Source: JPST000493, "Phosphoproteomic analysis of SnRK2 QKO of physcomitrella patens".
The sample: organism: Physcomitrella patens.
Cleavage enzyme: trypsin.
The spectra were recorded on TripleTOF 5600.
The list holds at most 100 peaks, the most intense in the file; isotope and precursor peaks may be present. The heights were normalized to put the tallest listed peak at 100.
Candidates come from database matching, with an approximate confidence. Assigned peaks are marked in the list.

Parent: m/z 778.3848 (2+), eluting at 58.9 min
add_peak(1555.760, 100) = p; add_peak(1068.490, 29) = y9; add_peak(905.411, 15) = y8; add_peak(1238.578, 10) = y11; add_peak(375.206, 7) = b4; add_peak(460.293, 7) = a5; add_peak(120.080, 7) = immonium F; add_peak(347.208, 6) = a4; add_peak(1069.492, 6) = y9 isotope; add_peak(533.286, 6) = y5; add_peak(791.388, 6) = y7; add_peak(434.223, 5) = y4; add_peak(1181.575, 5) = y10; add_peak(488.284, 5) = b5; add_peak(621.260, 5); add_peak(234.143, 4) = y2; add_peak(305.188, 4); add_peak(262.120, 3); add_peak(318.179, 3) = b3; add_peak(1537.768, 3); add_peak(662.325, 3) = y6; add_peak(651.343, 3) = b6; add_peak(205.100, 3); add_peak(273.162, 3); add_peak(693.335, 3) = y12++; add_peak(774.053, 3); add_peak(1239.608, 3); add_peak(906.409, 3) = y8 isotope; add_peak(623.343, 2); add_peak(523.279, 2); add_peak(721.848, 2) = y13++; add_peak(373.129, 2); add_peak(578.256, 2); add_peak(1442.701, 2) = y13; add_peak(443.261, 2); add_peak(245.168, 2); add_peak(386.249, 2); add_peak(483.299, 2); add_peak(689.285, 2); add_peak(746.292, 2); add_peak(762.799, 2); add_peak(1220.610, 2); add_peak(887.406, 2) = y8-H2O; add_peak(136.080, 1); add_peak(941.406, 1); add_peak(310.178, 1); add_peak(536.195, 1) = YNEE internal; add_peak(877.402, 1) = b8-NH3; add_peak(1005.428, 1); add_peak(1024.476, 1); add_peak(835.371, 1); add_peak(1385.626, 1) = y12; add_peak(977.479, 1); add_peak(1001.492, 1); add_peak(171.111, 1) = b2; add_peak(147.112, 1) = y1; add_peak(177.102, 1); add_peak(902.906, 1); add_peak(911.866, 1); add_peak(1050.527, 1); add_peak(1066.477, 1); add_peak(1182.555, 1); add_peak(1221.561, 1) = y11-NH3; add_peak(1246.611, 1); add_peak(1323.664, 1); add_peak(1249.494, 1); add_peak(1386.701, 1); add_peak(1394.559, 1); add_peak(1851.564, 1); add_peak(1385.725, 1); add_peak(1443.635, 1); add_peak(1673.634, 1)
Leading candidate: LGFGLYNEEVEASK (confidence 99%)
Modified residues: none; Elemental formula: C70H106N16O24; Monoisotopic mass: 1554.7566 Da; Matched intensity: 77%; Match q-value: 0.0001